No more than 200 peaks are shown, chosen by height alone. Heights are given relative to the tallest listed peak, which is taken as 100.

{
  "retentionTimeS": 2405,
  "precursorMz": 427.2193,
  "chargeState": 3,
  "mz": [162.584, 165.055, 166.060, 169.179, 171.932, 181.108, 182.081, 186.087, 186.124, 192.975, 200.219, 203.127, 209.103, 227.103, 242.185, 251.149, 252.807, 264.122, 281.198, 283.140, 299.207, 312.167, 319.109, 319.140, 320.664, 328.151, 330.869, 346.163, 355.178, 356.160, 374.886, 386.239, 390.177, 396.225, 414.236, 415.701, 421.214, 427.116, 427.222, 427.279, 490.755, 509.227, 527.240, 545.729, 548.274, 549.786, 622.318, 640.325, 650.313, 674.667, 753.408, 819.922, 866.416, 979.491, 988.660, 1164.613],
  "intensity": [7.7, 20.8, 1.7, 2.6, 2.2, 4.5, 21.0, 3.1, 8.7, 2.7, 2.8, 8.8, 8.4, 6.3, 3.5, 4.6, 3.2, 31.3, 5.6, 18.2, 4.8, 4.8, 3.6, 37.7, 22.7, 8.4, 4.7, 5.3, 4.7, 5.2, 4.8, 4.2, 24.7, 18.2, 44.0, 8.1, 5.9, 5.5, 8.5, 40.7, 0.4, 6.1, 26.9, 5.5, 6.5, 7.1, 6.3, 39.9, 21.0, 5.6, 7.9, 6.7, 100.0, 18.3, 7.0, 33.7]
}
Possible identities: unknown
Neutral mass: 1278.636 Da

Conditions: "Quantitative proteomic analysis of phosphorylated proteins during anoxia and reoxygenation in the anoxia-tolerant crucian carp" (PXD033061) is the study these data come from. The sample originates from Carassius carassius. Experimental condition: material: brain; extract: phosphopeptides (TiO2 enrichment). The digest was prepared with trypsin. Instrument = Q Exactive.